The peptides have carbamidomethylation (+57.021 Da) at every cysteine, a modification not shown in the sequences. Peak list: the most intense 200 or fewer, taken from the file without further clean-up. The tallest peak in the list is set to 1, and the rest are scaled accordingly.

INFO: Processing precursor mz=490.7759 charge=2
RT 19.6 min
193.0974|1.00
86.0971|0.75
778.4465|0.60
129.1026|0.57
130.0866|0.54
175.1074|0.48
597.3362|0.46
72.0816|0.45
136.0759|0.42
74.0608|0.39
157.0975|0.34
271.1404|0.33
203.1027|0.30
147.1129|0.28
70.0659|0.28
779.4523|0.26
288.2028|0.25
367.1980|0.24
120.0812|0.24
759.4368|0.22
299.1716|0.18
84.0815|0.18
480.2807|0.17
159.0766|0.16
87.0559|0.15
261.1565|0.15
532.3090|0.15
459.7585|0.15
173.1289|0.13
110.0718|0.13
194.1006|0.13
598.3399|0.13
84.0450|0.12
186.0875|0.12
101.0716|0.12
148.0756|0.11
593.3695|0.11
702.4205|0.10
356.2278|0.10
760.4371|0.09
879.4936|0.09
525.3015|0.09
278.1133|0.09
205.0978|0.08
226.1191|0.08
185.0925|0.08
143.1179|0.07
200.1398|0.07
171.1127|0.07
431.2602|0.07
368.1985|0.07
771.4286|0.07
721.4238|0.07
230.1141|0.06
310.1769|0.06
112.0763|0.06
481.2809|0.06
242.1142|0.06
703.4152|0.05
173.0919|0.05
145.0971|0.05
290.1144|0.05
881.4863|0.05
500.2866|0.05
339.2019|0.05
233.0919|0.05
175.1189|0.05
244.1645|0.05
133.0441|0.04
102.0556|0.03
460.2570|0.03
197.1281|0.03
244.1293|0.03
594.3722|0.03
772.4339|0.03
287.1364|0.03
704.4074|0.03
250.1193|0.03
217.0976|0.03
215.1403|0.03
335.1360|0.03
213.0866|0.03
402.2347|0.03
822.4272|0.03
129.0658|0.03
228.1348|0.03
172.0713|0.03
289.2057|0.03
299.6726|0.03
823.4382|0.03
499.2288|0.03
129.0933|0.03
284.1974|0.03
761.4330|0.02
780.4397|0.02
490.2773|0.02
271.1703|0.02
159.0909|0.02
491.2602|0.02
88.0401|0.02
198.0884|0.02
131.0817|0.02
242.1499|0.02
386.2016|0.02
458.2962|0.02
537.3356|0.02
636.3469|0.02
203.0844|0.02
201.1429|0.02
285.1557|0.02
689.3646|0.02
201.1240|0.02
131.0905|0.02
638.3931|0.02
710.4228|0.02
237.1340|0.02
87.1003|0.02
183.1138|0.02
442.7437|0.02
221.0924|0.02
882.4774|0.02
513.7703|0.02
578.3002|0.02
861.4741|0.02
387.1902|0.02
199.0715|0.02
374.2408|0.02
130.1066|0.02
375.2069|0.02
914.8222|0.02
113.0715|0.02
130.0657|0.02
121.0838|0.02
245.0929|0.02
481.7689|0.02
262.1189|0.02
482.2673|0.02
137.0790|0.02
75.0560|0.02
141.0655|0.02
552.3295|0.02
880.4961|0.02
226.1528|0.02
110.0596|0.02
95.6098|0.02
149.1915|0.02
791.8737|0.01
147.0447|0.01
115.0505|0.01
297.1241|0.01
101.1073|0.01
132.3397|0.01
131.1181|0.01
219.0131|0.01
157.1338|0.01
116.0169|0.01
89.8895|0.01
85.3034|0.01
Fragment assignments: 74.0608 (a1) | 84.0450 (immonium Q-NH3) | 84.0815 (immonium K-NH3) | 86.0971 (immonium L/I) | 87.1003 (immonium L/I isotope) | 101.0716 (immonium Q) | 101.1073 (immonium K) | 129.1026 (y1-H2O) | 130.0866 (y1-NH3) | 130.1066 (y1-H2O isotope) | 131.0905 (y1-NH3 isotope) | 136.0759 (immonium Y) | 137.0790 (immonium Y isotope) | 147.1129 (y1) | 175.1074 (a2) | 185.0925 (b2-H2O) | 203.1027 (b2) | 242.1142 (b3-H2O) | 284.1974 (internal-ILG) | 287.1364 (internal-TGQ) | 299.1716 (internal-GQI) | 310.1769 (y2) | 367.1980 (y3) | 368.1985 (y3 isotope) | 480.2807 (y4) | 481.2809 (y4 isotope) | 481.7689 (precursor-H2O^2) | 482.2673 (precursor-H2O^2 isotope) | 593.3695 (y5) | 594.3722 (y5 isotope) | 721.4238 (y6) | 778.4465 (y7) | 779.4523 (y7 isotope) | 879.4936 (y8) | 880.4961 (y8 isotope)
Peptide candidates: {"TTGQILGYK": 0.99}
Mods: none | Calculated monoisotopic mass: 979.5338 Da | Share of listed intensity explained: 43% | From protein: Superkiller complex protein 2 (SKIC2, Q15477) | Protein's organism: Homo sapiens | Observed mass: 979.537 Da | Stretches of unproven order: none

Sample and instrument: Source organism: Homo sapiens. Experimental condition: run type: fraction series; strain: Hep3B; material: cells; health: hepatocellular carcinoma; method: Q Exactive, data-dependent LC-MS/MS; fraction: fraction 3. These are HCD spectra.